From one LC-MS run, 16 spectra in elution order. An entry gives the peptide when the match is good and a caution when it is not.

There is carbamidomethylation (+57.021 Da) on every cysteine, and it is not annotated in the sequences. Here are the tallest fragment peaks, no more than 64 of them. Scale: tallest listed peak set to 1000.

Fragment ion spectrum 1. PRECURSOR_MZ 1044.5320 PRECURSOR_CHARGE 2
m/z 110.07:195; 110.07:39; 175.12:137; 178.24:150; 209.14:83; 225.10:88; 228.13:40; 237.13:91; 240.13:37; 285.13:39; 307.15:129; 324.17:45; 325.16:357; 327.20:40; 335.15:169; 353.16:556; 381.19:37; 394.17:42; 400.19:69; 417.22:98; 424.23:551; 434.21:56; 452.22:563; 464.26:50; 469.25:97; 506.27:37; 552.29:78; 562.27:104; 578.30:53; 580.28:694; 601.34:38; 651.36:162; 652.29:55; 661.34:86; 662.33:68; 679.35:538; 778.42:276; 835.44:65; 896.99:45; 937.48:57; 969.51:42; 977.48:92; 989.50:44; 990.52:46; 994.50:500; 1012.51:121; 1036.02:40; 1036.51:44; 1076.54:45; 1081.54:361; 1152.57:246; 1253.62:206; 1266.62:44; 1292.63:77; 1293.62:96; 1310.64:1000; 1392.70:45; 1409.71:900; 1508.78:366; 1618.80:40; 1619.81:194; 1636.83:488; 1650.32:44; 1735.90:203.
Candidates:
1) AGSHVQVVGTASPE[Dehydrated]GGAALNQR | leaning
Interpreted peaks: y1 at 175.12 | y3 at 417.22 | y5 at 601.34 | y10 at 994.50 | y11 at 1081.54 | y12 at 1152.57 | y13 at 1253.62 | y14 at 1310.64 | y15 at 1409.71 | y16 at 1508.78 | y17 at 1636.83 | y18 at 1735.90 | b4 at 353.16 | b5 at 452.22 | b6 at 580.28 | b7 at 679.35 | b8 at 778.42 | b9 at 835.44 | y3-NH3 at 400.19 | y10-NH3 at 977.48 | y14-H2O at 1292.63 | y14-NH3 at 1293.62 | y17-NH3 at 1619.81 | b4-H2O at 335.15 | b5-H2O at 434.21 | b6-H2O at 562.27 | b7-H2O at 661.34 | b7-NH3 at 662.33 | b12-H2O at 1076.54 | a4 at 325.16 | a5 at 424.23 | a6 at 552.29 | a7 at 651.36 | prec-NH3 2+ at 1036.02 | internal HV-CO at 209.14 | internal SH at 225.10 | internal VQ at 228.13 | internal HV at 237.13 | internal SHV at 324.17 | internal VQV at 327.20 | internal GSHV at 381.19 | internal PE[Dehydrated]GGA at 394.17 | internal HVQV at 464.26 | imm(H) at 110.07

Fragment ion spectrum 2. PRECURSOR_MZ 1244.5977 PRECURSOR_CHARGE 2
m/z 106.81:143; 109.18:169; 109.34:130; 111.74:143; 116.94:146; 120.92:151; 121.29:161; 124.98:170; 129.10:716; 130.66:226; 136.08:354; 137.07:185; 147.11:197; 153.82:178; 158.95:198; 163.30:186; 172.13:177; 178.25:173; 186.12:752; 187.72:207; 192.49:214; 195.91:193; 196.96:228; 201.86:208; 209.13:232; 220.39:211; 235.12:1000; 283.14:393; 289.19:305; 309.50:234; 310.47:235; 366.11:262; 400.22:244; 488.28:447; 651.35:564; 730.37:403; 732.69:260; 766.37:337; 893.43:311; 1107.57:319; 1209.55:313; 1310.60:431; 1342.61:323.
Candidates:
1) FFGKPH[Oxidation]YLTATGGNNTDYAQAAK | doubtful
2) FFGKP[Oxidation]HYLTATGGNNTDYAQAAK | doubtful
Interpreted peaks, taking the likeliest candidate: y1 at 147.11 | y3 at 289.19 | y5 at 488.28 | y6 at 651.35 | y7 at 766.37 | y12 at 1209.55 | y13 at 1310.60 | b6 at 730.37 | b7 at 893.43 | b9 at 1107.57 | y1-H2O at 129.10 | y4-NH3 at 400.22 | imm(Y) at 136.08

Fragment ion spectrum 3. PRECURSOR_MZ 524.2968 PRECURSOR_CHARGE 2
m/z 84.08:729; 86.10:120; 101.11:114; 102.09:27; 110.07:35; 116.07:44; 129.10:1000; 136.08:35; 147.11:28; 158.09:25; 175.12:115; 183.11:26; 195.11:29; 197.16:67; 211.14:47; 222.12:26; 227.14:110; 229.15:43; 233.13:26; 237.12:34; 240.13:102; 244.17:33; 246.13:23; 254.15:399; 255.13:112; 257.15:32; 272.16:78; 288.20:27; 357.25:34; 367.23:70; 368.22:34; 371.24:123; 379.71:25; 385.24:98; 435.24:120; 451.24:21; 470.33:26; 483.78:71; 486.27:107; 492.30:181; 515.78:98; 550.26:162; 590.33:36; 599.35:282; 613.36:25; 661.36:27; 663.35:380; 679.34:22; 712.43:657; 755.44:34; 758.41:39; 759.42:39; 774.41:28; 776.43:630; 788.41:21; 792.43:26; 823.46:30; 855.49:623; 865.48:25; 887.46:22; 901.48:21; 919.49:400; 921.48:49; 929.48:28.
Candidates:
1) KE[Methyl]IIDM[Oxidation]LR | fairly confident
Mods: methylation on E2 and oxidation on M6 | Molecular formula: C45H82N12O14S | Intensity explained: 72%
Interpreted peaks: y1 at 175.12 | y2 at 288.20 | y3 at 435.24 | y4 at 550.26 | y5 at 663.35 | y6 at 776.43 | y7 at 919.49 | b2 at 272.16 | b3 at 385.24 | b5 at 613.36 | y1-NH3 at 158.09 | y3-CH4SO at 371.24 | y4-CH4SO at 486.27 | y5-CH4SO at 599.35 | y6-CH4SO at 712.43 | y6-H2O 2+ at 379.71 | y7-CH4SO at 855.49 | y7-H2O at 901.48 | y7-H2O 2+ at 451.24 | b2-H2O at 254.15 | b2-NH3 at 255.13 | b3-H2O at 367.23 | b3-NH3 at 368.22 | a1 at 101.11 | a2 at 244.17 | a3 at 357.25 | prec-CH4SO 2+ at 492.30 | prec-NH3 2+ at 515.78 | imm(K-NH3) at 84.08 | imm(L/I) at 86.10

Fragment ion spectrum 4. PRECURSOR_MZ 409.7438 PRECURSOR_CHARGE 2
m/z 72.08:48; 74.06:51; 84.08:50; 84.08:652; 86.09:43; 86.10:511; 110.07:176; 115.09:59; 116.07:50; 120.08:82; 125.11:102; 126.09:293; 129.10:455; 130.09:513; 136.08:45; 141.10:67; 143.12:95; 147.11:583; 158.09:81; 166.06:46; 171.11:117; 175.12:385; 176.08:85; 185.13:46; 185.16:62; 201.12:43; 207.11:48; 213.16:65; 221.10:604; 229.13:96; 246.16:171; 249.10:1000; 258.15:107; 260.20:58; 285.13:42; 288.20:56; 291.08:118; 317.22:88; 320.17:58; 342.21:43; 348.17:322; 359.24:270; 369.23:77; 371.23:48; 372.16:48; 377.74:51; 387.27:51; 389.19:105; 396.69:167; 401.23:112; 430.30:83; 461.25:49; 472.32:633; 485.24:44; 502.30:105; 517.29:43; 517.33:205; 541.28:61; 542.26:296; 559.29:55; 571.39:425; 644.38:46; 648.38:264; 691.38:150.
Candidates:
1) [Acetyl]-KMSLGIK | fairly confident
Mods: acetylation on the N-terminus | Molecular formula: C36H67N9O10S | Intensity explained: 41%
Interpreted peaks: y1 at 147.11 | y2 at 260.20 | y3 at 317.22 | y4 at 430.30 | y5 at 517.33 | y6 at 648.38 | b1 at 171.11 | b3 at 389.19 | b5 at 559.29 | y1-H2O at 129.10 | y1-NH3 at 130.09 | b2-NH3 at 285.13 | b3-NH3 at 372.16 | b4-NH3 at 485.24 | b5-H2O at 541.28 | b5-NH3 at 542.26 | a1 at 143.12 | prec-NH3 2+ at 401.23 | internal SLG at 258.15 | internal SLGI at 371.23 | imm(K-NH3) at 84.08 | imm(L/I) at 86.10

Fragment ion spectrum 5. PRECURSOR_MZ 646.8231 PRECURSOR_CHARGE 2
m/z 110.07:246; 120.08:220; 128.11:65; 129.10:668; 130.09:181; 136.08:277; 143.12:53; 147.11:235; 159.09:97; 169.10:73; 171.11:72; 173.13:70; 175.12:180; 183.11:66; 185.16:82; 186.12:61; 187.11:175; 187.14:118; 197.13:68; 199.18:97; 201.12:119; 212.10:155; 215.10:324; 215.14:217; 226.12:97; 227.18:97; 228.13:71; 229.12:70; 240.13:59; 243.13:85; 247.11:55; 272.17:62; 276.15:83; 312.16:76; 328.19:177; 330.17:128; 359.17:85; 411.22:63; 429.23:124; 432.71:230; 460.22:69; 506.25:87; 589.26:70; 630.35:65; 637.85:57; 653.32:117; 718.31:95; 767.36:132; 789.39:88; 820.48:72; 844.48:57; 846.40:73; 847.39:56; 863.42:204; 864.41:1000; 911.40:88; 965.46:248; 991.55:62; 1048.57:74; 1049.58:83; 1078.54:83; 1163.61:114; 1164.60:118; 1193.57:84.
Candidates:
1) VDLTPNFTQ[Deamidated]EK | fairly confident
Mods: deamidation on Q9 | Molecular formula: C57H89N13O21 | Intensity explained: 64%
Interpreted peaks: y1 at 147.11 | y2 at 276.15 | y4 at 506.25 | y5 at 653.32 | y6 at 767.36 | y7 at 864.41 | y7 2+ at 432.71 | y8 at 965.46 | y9 at 1078.54 | y10 at 1193.57 | b2 at 215.10 | b3 at 328.19 | b4 at 429.23 | y1-H2O at 129.10 | y1-NH3 at 130.09 | y7-H2O at 846.40 | b4-H2O at 411.22 | a2 at 187.11 | internal LT-CO at 187.14 | internal LT-H2O at 197.13 | internal DL-CO at 201.12 | internal PN at 212.10 | internal LT at 215.14 | internal DL at 229.12 | internal DLT-H2O at 312.16 | internal DLT at 330.17 | internal PNF at 359.17 | internal TPNF at 460.22 | internal PNFTQ[Deamidated] at 589.26 | internal PNFTQ[Deamidated]E at 718.31 | imm(F) at 120.08

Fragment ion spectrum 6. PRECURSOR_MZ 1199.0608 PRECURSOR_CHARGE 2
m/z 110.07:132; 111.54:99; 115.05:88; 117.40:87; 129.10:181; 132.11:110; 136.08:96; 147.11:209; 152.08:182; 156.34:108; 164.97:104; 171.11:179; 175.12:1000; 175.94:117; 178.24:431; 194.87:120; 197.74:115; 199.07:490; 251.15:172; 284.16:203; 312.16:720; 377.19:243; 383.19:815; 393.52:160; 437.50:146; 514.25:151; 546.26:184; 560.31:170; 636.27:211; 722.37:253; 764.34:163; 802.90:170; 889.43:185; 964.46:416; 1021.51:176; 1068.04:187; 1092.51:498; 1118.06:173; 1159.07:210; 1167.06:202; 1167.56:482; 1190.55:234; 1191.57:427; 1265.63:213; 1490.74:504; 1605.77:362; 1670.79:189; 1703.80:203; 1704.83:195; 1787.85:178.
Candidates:
1) [Delta:H(2)C(2)]-DGLAYM[Oxidation]VDGNKVQSLQGSDMAR | fairly confident
Mods: an acetaldehyde adduct on the N-terminus and oxidation on M6 | Intensity explained: 60%
Interpreted peaks: y1 at 175.12 | y3 at 377.19 | y6 at 636.27 | y7 at 764.34 | y9 at 964.46 | y10 at 1092.51 | y11 at 1191.57 | y14 at 1490.74 | y15 at 1605.77 | y16 at 1704.83 | b2 at 199.07 | b3 at 312.16 | b4 at 383.19 | b5 at 546.26 | a3 at 284.16 | prec-CH4SO 2+ at 1167.06 | prec-NH3 2+ at 1190.55 | internal GL at 171.11 | imm(Y) at 136.08 | prec-CH4SO 2+ iso1 at 1167.56

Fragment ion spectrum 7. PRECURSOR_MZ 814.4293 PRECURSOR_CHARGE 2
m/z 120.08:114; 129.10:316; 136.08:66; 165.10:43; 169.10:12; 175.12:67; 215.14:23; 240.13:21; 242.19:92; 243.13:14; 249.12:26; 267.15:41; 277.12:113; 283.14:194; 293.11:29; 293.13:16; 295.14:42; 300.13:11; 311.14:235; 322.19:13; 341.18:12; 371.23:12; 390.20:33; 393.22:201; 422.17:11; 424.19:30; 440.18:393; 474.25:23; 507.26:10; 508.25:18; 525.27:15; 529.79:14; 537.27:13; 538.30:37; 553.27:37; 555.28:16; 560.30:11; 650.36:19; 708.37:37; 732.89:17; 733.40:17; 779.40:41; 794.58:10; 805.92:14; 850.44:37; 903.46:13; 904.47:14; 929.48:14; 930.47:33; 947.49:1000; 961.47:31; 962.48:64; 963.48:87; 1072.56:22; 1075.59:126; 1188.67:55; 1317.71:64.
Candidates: unassigned

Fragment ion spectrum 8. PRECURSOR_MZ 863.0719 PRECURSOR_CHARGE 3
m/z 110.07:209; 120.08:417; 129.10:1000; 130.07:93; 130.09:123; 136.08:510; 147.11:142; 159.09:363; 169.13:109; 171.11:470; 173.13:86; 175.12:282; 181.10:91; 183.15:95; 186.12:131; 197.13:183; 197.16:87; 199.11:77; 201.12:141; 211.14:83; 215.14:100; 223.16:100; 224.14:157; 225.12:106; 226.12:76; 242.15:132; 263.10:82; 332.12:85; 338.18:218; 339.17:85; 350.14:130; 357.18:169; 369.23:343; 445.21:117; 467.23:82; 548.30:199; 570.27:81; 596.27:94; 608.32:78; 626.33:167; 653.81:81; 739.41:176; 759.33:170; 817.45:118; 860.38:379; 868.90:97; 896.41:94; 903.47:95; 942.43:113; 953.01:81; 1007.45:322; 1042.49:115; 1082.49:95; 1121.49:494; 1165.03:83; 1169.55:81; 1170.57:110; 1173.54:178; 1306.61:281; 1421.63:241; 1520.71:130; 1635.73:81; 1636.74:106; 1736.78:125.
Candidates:
1) AK[Acetyl]DFSLFTDVDGKNFTYEEYR | tentative
2) [Acetyl]-AKDFSLFTDVDGKNFTYEEYR | tentative
Interpreted peaks, taking the likeliest candidate: y1 at 175.12 | y2 at 338.18 | y3 at 467.23 | y4 at 596.27 | y5 at 759.33 | y6 at 860.38 | y7 at 1007.45 | y8 at 1121.49 | y10 at 1306.61 | y10 2+ at 653.81 | y11 at 1421.63 | y12 at 1520.71 | y13 at 1635.73 | y14 at 1736.78 | y14 2+ at 868.90 | y15 2+ at 942.43 | y17 2+ at 1042.49 | y19 2+ at 1173.54 | b2 at 242.15 | b3 at 357.18 | y19-NH3 2+ at 1165.03 | b2-H2O at 224.14 | b2-NH3 at 225.12 | b3-H2O at 339.17 | internal SL-CO at 173.13 | internal GK at 186.12 | internal SL at 201.12 | internal DF at 263.10 | internal DFS-H2O at 332.12 | internal DFS at 350.14 | imm(F) at 120.08 | imm(Y) at 136.08 | y13 iso1 at 1636.74

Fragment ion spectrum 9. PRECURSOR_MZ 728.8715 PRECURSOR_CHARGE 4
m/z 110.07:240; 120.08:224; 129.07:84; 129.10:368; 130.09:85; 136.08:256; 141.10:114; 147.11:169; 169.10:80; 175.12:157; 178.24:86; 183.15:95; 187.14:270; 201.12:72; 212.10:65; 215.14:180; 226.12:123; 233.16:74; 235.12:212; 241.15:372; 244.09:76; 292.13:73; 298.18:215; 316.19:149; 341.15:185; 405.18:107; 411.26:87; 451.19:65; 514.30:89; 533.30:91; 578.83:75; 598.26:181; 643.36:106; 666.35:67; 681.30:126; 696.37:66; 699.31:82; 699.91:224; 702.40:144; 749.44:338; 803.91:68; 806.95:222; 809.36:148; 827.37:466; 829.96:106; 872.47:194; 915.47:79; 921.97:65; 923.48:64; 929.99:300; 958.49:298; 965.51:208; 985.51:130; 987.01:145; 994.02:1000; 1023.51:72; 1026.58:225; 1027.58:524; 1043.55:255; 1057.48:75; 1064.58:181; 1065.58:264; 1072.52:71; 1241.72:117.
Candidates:
1) HPSEFTQVGADMDVIVLE[Methyl]IDKENRR | tentative
2) HPSEFTQVGADMDVIVLEID[Methyl]KENRR | doubtful
3) HPSEFTQVGADMDVIVLEIDKE[Methyl]NRR | doubtful
Interpreted peaks, taking the likeliest candidate: y1 at 175.12 | y5 at 702.40 | y10 2+ at 643.36 | y11 2+ at 699.91 | y12 2+ at 749.44 | y13 2+ at 806.95 | y14 2+ at 872.47 | y15 2+ at 929.99 | y16 2+ at 965.51 | y17 2+ at 994.02 | y18 2+ at 1043.55 | b2 at 235.12 | b4 at 451.19 | b5 at 598.26 | b6 at 699.31 | b7 at 827.37 | y17-NH3 2+ at 985.51 | b6-H2O at 681.30 | b6-H2O 2+ at 341.15 | b7-H2O at 809.36 | b7-H2O 2+ at 405.18 | internal GA at 129.07 | internal EN at 244.09 | imm(H) at 110.07 | imm(F) at 120.08

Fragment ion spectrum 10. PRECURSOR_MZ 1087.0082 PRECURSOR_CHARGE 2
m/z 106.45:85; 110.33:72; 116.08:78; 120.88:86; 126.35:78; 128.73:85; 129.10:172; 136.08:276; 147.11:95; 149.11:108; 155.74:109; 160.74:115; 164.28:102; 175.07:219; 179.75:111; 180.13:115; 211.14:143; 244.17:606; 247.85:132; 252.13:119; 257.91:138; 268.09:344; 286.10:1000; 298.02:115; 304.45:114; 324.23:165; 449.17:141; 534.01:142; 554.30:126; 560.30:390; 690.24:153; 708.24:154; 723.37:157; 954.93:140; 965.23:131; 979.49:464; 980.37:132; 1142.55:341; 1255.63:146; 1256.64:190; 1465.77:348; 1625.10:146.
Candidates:
1) [Acetyl]-DQYGDSPLLYGQAYTSQPK | fairly confident
Mods: acetylation on the N-terminus | Molecular formula: C97H141N23O34 | Intensity explained: 65%
Interpreted peaks: y1 at 147.11 | y2 at 244.17 | y5 at 560.30 | y6 at 723.37 | y9 at 979.49 | y10 at 1142.55 | y11 at 1255.63 | y13 at 1465.77 | b2 at 286.10 | b3 at 449.17 | b6 at 708.24 | y1-H2O at 129.10 | b2-H2O at 268.09 | b6-H2O at 690.24 | internal PL at 211.14 | internal PLL at 324.23 | imm(Y) at 136.08 | y11 iso1 at 1256.64

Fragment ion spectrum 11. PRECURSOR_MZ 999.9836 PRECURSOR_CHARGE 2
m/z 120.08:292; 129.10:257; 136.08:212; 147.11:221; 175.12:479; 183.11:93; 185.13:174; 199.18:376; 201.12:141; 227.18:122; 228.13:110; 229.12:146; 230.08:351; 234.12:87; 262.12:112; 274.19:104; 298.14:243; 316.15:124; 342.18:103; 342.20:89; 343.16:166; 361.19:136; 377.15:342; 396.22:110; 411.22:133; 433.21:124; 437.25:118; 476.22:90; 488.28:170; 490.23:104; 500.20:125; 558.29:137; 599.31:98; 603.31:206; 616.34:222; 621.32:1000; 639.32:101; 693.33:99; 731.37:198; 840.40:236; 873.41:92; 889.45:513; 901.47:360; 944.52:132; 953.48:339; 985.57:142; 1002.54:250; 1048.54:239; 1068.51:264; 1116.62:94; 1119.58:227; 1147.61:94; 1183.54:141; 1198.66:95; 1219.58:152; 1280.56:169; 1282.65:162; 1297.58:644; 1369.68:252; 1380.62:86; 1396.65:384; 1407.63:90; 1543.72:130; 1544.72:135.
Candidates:
1) LIDNFVNDDLSNW[Oxidation]YVR | fairly confident
Mods: oxidation on W13 | Molecular formula: C90H131N23O29 | Intensity explained: 52%
Interpreted peaks: y1 at 175.12 | y2 at 274.19 | y3 at 437.25 | y4 at 639.32 | y6 at 840.40 | y7 at 953.48 | y8 at 1068.51 | y9 at 1183.54 | y10 at 1297.58 | y11 at 1396.65 | y12 at 1543.72 | b2 at 227.18 | b3 at 342.20 | b5 at 603.31 | y4-H2O at 621.32 | y10-NH3 at 1280.56 | a2 at 199.18 | internal DLS-H2O at 298.14 | internal DLS at 316.15 | internal IDN at 343.16 | internal NFV at 361.19 | internal DNF at 377.15 | internal DNFV at 476.22 | internal IDNF at 490.23 | imm(F) at 120.08 | imm(Y) at 136.08 | y12 iso1 at 1544.72

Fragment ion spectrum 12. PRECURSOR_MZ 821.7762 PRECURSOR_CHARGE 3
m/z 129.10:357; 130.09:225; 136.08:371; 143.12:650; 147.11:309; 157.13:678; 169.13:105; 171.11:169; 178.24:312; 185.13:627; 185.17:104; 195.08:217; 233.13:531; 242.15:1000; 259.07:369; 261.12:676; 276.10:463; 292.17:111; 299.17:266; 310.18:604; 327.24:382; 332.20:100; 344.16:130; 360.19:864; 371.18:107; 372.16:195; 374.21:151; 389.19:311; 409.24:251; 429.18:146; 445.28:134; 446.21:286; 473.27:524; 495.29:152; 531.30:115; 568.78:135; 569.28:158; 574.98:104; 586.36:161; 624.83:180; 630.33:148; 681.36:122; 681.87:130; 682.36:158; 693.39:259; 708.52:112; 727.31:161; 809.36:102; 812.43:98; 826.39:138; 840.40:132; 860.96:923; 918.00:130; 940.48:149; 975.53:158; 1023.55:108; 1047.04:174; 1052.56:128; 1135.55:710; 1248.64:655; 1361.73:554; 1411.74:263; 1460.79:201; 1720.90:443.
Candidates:
1) ALGIQM[Oxidation]IPYVLICD[Dehydrated]GKGNIVYK | fairly confident
Mods: oxidation on M6 and dehydration on D14 | Molecular formula: C113H183N27O30S2 | Intensity explained: 75%
Interpreted peaks: y1 at 147.11 | y2 at 310.18 | y3 at 409.24 | y6 at 693.39 | y9 at 975.53 | y10 at 1135.55 | y11 at 1248.64 | y11 2+ at 624.83 | y12 at 1361.73 | y12 2+ at 681.36 | y13 at 1460.79 | y14 2+ at 812.43 | y15 at 1720.90 | y15 2+ at 860.96 | b2 at 185.13 | b3 at 242.15 | b6 at 630.33 | y1-H2O at 129.10 | y1-NH3 at 130.09 | y2-H2O at 292.17 | a2 at 157.13 | internal LG-CO at 143.12 | internal LG at 171.11 | internal PY-CO at 233.13 | internal PY at 261.12 | internal QM[Oxidation] at 276.10 | internal GIQ at 299.17 | internal PYV at 360.19 | internal IPY at 374.21 | internal IQM[Oxidation] at 389.19 | internal GIQM[Oxidation] at 446.21 | internal IPYV at 473.27 | internal PYVLI at 586.36 | imm(Y) at 136.08 | y12 2+ iso1 at 681.87

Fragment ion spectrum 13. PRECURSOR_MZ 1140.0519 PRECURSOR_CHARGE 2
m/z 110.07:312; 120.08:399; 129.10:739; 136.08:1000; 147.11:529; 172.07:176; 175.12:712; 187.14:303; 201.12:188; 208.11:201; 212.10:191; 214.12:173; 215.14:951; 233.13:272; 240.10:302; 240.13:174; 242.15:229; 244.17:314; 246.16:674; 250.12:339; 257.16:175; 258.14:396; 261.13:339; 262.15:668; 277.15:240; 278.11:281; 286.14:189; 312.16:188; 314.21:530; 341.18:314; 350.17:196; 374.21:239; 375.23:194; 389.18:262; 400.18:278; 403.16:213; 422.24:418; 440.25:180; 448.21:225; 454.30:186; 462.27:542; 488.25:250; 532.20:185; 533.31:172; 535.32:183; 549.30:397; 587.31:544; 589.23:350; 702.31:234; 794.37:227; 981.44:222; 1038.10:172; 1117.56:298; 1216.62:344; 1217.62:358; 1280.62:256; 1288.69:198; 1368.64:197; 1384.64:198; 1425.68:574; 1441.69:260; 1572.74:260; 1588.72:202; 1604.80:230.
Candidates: no reliable match

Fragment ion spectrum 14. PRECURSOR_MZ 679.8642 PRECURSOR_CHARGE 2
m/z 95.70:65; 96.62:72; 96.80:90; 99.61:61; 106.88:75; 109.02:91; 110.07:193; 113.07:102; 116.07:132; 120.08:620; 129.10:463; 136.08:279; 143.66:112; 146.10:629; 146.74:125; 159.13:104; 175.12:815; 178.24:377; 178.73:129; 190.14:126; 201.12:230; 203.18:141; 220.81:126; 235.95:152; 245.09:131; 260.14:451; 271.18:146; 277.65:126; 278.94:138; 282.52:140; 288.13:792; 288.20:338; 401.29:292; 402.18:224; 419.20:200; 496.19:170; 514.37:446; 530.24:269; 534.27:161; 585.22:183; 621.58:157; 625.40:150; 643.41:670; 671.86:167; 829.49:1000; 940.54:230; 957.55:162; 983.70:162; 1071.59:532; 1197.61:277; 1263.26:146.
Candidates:
1) [Delta:H(2)C(2)]-FNNQWEIIIR | fairly confident
Mods: an acetaldehyde adduct on the N-terminus | Intensity explained: 57%
Interpreted peaks: y1 at 175.12 | y2 at 288.20 | y3 at 401.29 | y4 at 514.37 | y5 at 643.41 | y6 at 829.49 | y7 at 957.55 | y8 at 1071.59 | b2 at 288.13 | b3 at 402.18 | b4 at 530.24 | y2-NH3 at 271.18 | y5-H2O at 625.40 | a1 at 146.10 | a2 at 260.14 | imm(F) at 120.08

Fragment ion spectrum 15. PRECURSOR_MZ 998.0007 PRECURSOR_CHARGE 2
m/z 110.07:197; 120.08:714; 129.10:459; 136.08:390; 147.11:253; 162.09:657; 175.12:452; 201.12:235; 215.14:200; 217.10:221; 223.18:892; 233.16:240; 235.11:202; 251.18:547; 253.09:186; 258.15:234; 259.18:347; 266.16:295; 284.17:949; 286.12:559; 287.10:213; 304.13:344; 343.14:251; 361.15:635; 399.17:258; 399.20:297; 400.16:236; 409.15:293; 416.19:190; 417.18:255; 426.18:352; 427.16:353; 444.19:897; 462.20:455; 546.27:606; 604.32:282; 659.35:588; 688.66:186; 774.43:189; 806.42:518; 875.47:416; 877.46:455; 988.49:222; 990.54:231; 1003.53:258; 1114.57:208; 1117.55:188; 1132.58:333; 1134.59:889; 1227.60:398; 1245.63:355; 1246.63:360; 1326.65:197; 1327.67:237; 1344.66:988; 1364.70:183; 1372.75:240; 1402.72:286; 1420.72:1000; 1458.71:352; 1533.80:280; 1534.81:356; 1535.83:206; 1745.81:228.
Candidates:
1) [Acetyl]-FNGTLGTQGSLAFLFDHK | fairly confident
Mods: acetylation on the N-terminus | Molecular formula: C92H135N23O27 | Intensity explained: 58%
Interpreted peaks: y1 at 147.11 | y2 at 284.17 | y3 at 399.20 | y4 at 546.27 | y5 at 659.35 | y6 at 806.42 | y7 at 877.46 | y8 at 990.54 | y10 at 1134.59 | y13 at 1420.72 | y14 at 1533.80 | b2 at 304.13 | b3 at 361.15 | b4 at 462.20 | y1-H2O at 129.10 | y2-H2O at 266.16 | y11-NH3 at 1245.63 | y13-H2O at 1402.72 | b2-H2O at 286.12 | b2-NH3 at 287.10 | b3-H2O at 343.14 | b4-H2O at 444.19 | a1 at 162.09 | internal SL at 201.12 | internal TL at 215.14 | internal DH at 253.09 | internal GSL at 258.15 | internal FDH at 400.16 | imm(H) at 110.07 | imm(F) at 120.08 | y11-NH3 iso1 at 1246.63 | y14 iso1 at 1534.81

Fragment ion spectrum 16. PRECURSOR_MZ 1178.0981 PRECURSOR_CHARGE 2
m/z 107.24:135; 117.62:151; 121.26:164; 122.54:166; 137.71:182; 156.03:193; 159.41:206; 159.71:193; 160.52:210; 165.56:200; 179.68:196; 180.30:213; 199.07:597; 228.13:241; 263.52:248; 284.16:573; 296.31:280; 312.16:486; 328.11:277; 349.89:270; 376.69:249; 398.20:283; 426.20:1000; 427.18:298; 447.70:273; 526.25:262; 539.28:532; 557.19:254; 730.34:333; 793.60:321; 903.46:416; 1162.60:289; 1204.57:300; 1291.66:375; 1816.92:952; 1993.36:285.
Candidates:
1) [Delta:H(2)C(2)]-DGLNIPDDVVQFIAQTANGSVR | tentative
Interpreted peaks: y9 at 903.46 | y12 at 1291.66 | y17 at 1816.92 | b2 at 199.07 | b3 at 312.16 | b4 at 426.20 | b5 at 539.28 | a3 at 284.16 | internal LN at 228.13 | internal PDD at 328.11 | internal PDDV at 427.18 | internal PDDVV at 526.25

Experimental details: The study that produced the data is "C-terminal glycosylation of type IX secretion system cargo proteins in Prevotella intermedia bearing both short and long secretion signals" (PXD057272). organism=Prevotella intermedia ATCC 25611 = DSM 20706. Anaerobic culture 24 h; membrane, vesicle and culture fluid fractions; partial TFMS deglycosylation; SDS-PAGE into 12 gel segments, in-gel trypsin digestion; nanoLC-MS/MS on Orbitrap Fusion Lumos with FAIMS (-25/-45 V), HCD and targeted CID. Conditions of this sample: strain: ATCC 25611; medium: brain-heart infusion and tryptic soy broth with hemin, vitamin K and cysteine; time: 24 h growth. Proteolysis was carried out with trypsin. Instrument for these spectra: Orbitrap Fusion Lumos.